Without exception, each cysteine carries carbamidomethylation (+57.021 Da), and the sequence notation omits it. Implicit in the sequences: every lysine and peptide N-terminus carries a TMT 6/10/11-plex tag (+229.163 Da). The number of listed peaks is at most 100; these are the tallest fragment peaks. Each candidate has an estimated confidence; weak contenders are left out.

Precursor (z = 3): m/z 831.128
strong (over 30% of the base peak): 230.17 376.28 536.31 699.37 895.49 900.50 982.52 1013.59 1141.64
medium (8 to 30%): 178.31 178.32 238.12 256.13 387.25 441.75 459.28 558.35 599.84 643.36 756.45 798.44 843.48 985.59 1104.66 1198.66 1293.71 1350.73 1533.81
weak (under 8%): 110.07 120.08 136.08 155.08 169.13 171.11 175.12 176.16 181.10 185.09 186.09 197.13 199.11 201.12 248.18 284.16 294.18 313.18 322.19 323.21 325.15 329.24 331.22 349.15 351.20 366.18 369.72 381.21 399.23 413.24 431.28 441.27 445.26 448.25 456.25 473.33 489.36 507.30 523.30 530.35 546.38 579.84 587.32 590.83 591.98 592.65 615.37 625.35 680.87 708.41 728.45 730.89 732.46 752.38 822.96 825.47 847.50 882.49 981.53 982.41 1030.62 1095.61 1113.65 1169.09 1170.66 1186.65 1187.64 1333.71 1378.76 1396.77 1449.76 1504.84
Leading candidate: TQPSLSGLQGPTISPVYCK (firm)
Modifications: only the fixed ones
Molecular formula: C105[13C]8H185N25[15N]2O33S
Share of listed intensity explained: 72%
Bonds covered: 16 of 18
Order taken from the database: P3-S4, P11-T12
Peak assignments: 376.28 y1 | 536.31 y2 | 699.37 y3 | 798.44 y4 | 895.49 y5 | 448.25 y5^2+ | 982.52 y6 | 1095.61 y7 | 1293.71 y9 | 1350.73 y10 | 331.22 b1 | 459.28 b2 | 643.36 b4 | 756.45 b5 | 843.48 b6 | 900.50 b7 | 1013.59 b8 | 1141.64 b9 | 1198.66 b10 | 1396.77 b12 | 1333.71 y10-17 | 730.89 y11-18^2+ | 441.27 b2-18 | 625.35 b4-18 | 882.49 b7-18 | 1378.76 b12-18 | 431.28 a2 | 615.37 a4 | 728.45 a5 | 985.59 a8 | 1113.65 a9 | 1170.66 a10 | 155.08 internal GP | 169.13 internal PV-28 | 171.11 internal GL | 181.10 internal PT-18 | 185.09 internal PS | 186.09 internal QG | 197.13 internal PV | 199.11 internal PT | 201.12 internal SL | 238.12 internal GPT-18 | 256.13 internal GPT | 284.16 internal SPV | 399.23 internal PTIS | 136.08 immonium Y | 230.17 whole tag

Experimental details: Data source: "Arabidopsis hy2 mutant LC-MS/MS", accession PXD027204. The specimen is from Arabidopsis thaliana. Experimental condition: strain: Col-4; material: seedlings; genotype: wild type; medium: half-strength Murashige and Skoog, 1% sucrose, agar; fraction: 5. Proteins were proteolysed with trypsin. Instrument: Orbitrap Fusion Lumos, HCD.